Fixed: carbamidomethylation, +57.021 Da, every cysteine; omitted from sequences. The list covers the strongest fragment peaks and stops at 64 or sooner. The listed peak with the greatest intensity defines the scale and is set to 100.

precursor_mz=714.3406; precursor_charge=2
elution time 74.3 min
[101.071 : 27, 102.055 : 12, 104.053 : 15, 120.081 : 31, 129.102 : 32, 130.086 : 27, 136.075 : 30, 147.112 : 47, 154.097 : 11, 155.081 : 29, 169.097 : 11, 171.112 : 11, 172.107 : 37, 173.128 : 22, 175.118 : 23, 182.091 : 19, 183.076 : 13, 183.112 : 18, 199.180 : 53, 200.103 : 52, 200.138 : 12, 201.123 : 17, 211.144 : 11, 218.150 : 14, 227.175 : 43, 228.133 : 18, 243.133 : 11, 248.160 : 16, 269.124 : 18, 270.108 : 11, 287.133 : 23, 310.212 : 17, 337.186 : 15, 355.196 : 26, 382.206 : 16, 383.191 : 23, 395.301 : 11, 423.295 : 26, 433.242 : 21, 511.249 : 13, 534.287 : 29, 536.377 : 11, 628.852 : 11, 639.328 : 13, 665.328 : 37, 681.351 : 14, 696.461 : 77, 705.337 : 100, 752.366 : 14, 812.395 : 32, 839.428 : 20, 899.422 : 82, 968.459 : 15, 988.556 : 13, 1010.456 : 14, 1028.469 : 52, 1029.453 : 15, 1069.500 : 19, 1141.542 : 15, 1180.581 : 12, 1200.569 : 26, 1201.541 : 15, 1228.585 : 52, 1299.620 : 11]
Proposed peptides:
1. QASLESFMTGSAAK	90%
Formula: C60H98N16O22S
Precursor mass error: -6.7 ppm
Share of listed intensity explained: 57%
Cleavages seen: 11 of 13
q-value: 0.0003
Source protein: Uncharacterized protein (Mp_3g15030, A0AAF6B0Y6)
Measured neutral mass: 1426.667 Da
Order not fixed by the main ion series: G10-A12
Ions assigned: 101.071 = a1 | 102.055 = E immonium | 104.053 = M immonium | 120.081 = F immonium | 129.102 = y1-H2O | 130.086 = y1-NH3 | 147.112 = y1 | 172.107 = a2 | 182.091 = b2-H2O | 183.076 = b2-NH3 | 200.103 = b2 | 200.138 = y2-H2O | 201.123 = y2-NH3 | 218.150 = y2 | 243.133 = internal LE | 269.124 = b3-H2O | 270.108 = b3-NH3 | 287.133 = b3 | 382.206 = b4-H2O | 383.191 = b4-NH3 | 433.242 = y5 | 511.249 = b5-H2O | 534.287 = y6 | 665.328 = y7 | 705.337 = parent-H2O²⁺ | 812.395 = y8 | 899.422 = y9 | 1010.456 = y10-H2O | 1028.469 = y10 | 1228.585 = y12 | 1299.620 = y13

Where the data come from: The sample comes from Marchantia polymorpha. Conditions of this sample: run type: fraction series; material: thallus with rhizoids; pooled conditions: Tak-1, Tak-2, Mpfer-1, Mpmri-1; extract: strong cation exchange fractionation; fraction: SCX fraction 5. Peptides were produced with trypsin as the protease. The instrument in this experiment was Q Exactive Plus; ions were fragmented by HCD.